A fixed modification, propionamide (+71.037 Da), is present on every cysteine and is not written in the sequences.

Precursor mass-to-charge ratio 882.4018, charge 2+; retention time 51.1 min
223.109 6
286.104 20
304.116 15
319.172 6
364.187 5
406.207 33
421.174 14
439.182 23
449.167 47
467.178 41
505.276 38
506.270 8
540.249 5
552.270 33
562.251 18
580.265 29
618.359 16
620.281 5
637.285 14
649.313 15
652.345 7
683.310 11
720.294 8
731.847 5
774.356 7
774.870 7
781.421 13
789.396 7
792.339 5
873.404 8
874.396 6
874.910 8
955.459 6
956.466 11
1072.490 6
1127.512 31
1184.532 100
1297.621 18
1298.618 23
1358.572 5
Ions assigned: 319.172 y_3, 406.207 y_4, 505.276 y_5, 618.359 y_6, 781.421 y_7, 955.459 y_8, 1127.512 y_10, 1184.532 y_11, 1297.621 y_12, 649.313 y_12++, 774.356 y_14++, 304.116 b_3, 467.178 b_4, 580.265 b_5, 637.285 b_6, 1358.572 b_12, 286.104 b_3-H2O, 449.167 b_4-H2O, 562.251 b_5-H2O, 439.182 a_4, 552.270 a_5, 873.404 p-H2O++, 364.187 SYI internal, 1298.618 y_12 isotope
Proposed peptide: SESYIGGDCYIVSGSR
Posterior probability: 0.99
Elemental formula: C74H114N20O28S
Calculated monoisotopic mass: 1762.7832 Da
Error: +3.3 ppm
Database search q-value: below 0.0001
Precursor neutral mass: 1762.789 Da

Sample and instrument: The material is from Homo sapiens. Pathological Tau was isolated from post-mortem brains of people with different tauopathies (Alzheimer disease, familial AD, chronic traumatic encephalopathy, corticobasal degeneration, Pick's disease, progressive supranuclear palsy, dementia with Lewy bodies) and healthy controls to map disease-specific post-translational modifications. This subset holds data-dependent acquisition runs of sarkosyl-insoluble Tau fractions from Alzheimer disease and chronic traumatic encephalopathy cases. Sample conditions: material: cerebral cortex; clinical group: chronic traumatic encephalopathy; extract: sarkosyl-insoluble fraction. Digested with trypsin. Instrument | timsTOF Pro.